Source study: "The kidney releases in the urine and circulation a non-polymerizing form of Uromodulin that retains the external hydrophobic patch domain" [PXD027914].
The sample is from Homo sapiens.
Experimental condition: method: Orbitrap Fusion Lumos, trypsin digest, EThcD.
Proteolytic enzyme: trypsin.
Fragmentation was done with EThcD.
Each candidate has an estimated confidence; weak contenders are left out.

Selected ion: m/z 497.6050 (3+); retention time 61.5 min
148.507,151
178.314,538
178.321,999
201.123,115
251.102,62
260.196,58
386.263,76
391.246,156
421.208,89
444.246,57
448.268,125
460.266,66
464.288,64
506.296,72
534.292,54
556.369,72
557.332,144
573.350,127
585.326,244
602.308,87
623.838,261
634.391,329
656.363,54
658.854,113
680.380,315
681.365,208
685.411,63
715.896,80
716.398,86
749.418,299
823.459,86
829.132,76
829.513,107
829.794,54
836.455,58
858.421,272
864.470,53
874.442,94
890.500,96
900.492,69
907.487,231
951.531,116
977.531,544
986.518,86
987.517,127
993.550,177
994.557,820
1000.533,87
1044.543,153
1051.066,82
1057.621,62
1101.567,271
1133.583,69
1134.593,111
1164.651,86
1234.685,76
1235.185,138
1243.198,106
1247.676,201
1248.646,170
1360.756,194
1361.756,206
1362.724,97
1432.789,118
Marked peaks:
c5	634.39
z12^2	680.38
c6	749.42
z8	858.42
c10	1101.57
z11^2	623.84
z5	585.33
c8	907.49
c12^2	681.37
z12+1 iso1	1361.76
z11+1	1247.68
z12+1	1360.76
c11	1248.65
z3	391.25
c9	1044.54
z4	448.27
a2	201.12
z10+1	1134.59
y8	874.44
z9	986.52
c4	506.30
z10	1133.58
y4	464.29
c7	836.46
y2	260.20
z6	656.36
ID: DLLFKDSAHGFLK
Confidence in the match: confident
Other candidates: none in contention
Formula: C70H107N17O19
Calculated mass: 1489.7929 Da
Intensity explained: 42%
Cleavages seen: 12 of 12
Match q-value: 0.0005
Protein's organism: Homo sapiens
Measured neutral mass: 1489.793 Da